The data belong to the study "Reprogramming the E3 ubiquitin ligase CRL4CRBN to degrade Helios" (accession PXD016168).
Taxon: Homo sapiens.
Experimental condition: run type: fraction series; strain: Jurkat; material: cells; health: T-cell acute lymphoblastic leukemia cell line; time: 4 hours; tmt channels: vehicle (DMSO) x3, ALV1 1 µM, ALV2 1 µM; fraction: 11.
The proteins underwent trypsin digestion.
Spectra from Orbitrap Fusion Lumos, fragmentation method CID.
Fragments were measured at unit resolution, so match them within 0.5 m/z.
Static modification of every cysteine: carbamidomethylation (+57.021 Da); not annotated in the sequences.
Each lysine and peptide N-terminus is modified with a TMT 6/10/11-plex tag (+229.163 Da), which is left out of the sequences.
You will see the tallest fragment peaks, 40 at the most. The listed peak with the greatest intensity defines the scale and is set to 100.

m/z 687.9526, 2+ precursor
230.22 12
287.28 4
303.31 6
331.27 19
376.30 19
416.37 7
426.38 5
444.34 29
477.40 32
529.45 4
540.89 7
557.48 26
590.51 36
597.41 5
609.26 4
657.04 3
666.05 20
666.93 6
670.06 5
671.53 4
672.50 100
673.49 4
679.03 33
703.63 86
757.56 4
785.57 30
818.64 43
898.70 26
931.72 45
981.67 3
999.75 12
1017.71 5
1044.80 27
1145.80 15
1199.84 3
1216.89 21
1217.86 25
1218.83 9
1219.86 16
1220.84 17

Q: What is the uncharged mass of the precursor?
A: 1373.891 Da, which is the difference m/z − 1.00728 multiplied by 2.

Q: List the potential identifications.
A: TIIDILTK - 99%

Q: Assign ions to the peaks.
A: a1 (303.31); b1 (331.27); y1 (376.30); a2 (416.37); b2-H2O (426.38); b2 (444.34); y2 (477.40); a3 (529.45); b3 (557.48); y3 (590.51); b4 (672.50); b4 iso1 (673.49); precursor-H2O²⁺ (679.03); y4 (703.63); a5 (757.56); b5 (785.57); y5 (818.64); b6 (898.70); y6 (931.72); b7-H2O (981.67); b7 (999.75); y7 (1044.80)

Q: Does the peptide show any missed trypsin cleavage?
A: None.